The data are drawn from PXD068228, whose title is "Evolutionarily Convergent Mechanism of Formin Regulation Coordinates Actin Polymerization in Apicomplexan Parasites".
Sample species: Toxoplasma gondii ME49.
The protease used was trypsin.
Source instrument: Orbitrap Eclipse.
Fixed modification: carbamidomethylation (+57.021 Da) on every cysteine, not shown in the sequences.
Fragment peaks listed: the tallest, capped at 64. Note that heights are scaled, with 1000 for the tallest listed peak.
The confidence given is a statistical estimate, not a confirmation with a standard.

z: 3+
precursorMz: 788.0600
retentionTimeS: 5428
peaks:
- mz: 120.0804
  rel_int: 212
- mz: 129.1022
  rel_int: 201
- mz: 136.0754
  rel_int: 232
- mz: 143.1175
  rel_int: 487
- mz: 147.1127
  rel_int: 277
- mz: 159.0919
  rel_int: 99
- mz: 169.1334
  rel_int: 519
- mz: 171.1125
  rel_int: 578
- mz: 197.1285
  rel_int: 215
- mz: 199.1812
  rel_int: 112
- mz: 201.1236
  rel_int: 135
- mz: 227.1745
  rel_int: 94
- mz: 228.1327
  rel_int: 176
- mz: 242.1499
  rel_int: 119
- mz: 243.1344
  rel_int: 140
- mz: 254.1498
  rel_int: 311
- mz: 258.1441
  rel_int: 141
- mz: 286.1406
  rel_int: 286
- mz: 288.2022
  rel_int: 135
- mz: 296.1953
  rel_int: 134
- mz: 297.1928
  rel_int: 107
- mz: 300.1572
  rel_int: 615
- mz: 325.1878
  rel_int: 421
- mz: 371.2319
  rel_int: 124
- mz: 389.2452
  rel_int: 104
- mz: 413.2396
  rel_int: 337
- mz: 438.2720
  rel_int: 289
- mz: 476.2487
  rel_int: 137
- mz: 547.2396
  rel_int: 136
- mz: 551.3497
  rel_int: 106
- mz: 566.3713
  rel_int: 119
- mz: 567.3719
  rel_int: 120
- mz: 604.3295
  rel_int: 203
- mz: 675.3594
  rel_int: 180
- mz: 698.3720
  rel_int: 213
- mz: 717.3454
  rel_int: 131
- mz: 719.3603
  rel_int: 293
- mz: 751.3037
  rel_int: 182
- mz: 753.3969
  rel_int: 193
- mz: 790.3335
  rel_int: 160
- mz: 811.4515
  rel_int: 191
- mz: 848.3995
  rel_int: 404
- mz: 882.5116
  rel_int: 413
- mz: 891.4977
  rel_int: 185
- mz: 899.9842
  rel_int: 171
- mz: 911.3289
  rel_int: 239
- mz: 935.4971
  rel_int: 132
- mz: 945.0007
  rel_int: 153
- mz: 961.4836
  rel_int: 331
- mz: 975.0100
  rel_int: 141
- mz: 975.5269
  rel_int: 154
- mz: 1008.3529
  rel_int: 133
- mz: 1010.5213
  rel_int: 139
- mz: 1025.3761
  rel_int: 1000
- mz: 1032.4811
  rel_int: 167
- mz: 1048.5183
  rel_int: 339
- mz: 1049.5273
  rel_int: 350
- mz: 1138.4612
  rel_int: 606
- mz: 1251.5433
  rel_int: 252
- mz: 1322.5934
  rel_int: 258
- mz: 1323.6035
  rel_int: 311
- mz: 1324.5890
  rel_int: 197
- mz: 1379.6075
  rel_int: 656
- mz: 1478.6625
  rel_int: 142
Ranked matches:
- M(ox)RVTLGLPVGALINCCDNSGAK (very likely)
Mods: oxidation on M1; Monoisotopic mass: 2361.1603 Da; Explained intensity: 39%; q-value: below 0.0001; Source protein: Ribosomal protein RPL23 (RPL23, A0A125YJR7); Species: Toxoplasma gondii; Measured neutral mass: 2361.158 Da
What each peak is:
* 147.1127 = y1
* 476.2487 = y5
* 751.3037 = y7
* 911.3289 = y8
* 1025.3761 = y9
* 1138.4612 = y10
* 1251.5433 = y11
* 1322.5934 = y12
* 1379.6075 = y13
* 1478.6625 = y14
* 129.1022 = y1-H2O
* 201.1236 = y2-NH3
* 258.1441 = y3-NH3
* 1008.3529 = y9-NH3
* 228.1327 = int. VGA
* 242.1499 = int. GAL
* 254.1498 = int. PVG
* 325.1878 = int. PVGA
* 371.2319 = int. VTLG
* 438.2720 = int. PVGAL
* 1323.6035 = y12 13C